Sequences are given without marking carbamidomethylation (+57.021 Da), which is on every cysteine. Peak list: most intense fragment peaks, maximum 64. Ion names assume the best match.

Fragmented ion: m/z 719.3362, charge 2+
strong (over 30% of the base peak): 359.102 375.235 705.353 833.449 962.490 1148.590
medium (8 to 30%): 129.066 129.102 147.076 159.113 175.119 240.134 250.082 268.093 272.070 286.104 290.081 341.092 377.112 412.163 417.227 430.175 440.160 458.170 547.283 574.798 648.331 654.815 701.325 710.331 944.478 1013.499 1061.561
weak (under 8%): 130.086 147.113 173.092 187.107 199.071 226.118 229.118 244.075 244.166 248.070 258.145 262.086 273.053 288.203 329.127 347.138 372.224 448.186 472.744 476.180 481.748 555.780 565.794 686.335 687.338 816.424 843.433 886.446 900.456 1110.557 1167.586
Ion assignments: 175.119 = y1 +R, 288.203 = y2 +L, 375.235 = y3 +S, 547.283 = y5 +GD, 648.331 = y6 +T, 705.353 = y7 +G, 833.449 = y8 +K, 417.227 = y8++, 962.490 = y9 +E, 481.748 = y9++, 1061.561 = y10 +V, 1148.590 = y11 +S, 574.798 = y11++, 654.815 = y12++ +C, 290.081 = b2 +EC, 377.112 = b3 +S, 476.180 = b4 +V, 687.338 = y7-H2O, 816.424 = y8-NH3, 944.478 = y9-H2O, 472.744 = y9-H2O++, 565.794 = y11-H2O++, 272.070 = b2-H2O, 359.102 = b3-H2O, 458.170 = b4-H2O, 262.086 = a2, 448.186 = a4, 710.331 = prec-H2O++, 159.113 = internal SV-CO, 187.107 = internal SV, 229.118 = internal VE, 240.134 = internal EK-H2O, 248.070 = internal CS, 258.145 = internal EK, 329.127 = internal CSV-H2O, 347.138 = internal CSV
Assignment: ECSVEKGTGDSLR
Certainty: firm, 99%
Modified residues: only the fixed ones
Theoretical neutral mass: 1436.6566 Da
Intensity explained: 75%
Cleavages seen: 11 of 12
From protein: Serine/arginine-rich splicing factor 11 (SRSF11, Q05519)
Precursor neutral mass: 1436.658 Da
Order not shown by the fragments: G9-D10

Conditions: The sample analysed here came from Homo sapiens. Sample conditions: clinical group: histologically normal; time: fetal; material: ovary; extract: basic reversed-phase peptide fractionation; method: basic reversed-phase fractionation, LTQ Orbitrap Elite; fraction: 06. Proteolysis was carried out with trypsin. The technique used to fragment the peptides was HCD.